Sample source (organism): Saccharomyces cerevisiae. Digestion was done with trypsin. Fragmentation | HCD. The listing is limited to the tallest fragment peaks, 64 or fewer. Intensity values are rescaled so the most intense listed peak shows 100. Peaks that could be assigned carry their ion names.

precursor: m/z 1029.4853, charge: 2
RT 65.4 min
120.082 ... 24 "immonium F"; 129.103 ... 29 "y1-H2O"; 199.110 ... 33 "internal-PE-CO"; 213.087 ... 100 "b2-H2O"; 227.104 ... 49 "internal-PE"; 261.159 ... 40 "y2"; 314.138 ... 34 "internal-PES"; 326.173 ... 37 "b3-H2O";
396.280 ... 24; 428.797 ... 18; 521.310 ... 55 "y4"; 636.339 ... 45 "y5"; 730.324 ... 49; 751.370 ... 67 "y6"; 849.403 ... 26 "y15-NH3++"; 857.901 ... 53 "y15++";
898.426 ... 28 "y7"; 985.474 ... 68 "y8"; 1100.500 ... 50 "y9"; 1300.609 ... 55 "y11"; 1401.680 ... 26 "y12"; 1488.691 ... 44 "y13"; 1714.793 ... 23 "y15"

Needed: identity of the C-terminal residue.
It is lysine (K).

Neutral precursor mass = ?
Evaluating 2 × (m/z − 1.00728) gives 2056.956 Da.

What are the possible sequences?
ETLPESTSLDSFN(deam)DFLNK
Certainty: 99%

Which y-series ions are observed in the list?
y2, y4, y5, y6, y7, y8, y9, y11, y12, y13 and y15.